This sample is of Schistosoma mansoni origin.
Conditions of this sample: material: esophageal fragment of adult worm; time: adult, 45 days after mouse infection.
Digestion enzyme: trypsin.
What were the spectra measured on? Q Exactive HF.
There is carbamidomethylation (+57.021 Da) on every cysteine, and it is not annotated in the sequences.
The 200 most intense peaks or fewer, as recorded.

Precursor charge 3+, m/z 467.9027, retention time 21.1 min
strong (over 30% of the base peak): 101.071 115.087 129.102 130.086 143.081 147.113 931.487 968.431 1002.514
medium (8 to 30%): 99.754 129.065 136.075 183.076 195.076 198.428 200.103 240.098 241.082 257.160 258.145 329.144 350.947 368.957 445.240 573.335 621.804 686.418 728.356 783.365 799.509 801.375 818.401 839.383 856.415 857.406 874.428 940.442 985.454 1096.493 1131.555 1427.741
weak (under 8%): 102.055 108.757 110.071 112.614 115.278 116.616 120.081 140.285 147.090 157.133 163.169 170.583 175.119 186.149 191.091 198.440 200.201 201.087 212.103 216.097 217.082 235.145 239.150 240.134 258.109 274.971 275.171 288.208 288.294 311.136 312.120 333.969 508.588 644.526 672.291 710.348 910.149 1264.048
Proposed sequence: AAQEAIEREEQK (almost certain)
PTMs: none
Molecular formula: C57H96N18O23
Theoretical neutral mass: 1400.6896 Da
Matched intensity: 51%
Cleavages seen: 7 of 11
Peaks accounted for: Q immonium at 101.07, E immonium at 102.06, a_2 at 115.09, y_1-H2O at 129.10, y_1-NH3 at 130.09, b_2 at 143.08, y_1 at 147.11, y_2-H2O at 257.16, y_2-NH3 at 258.15, y_2 at 275.17, internal AQE-H2O at 311.14, internal AQE at 329.14, y_10-NH3(2+) at 621.80, y_6-NH3 at 801.38, y_6 at 818.40, y_7 at 931.49, y_8 at 1002.51, y_9 at 1131.56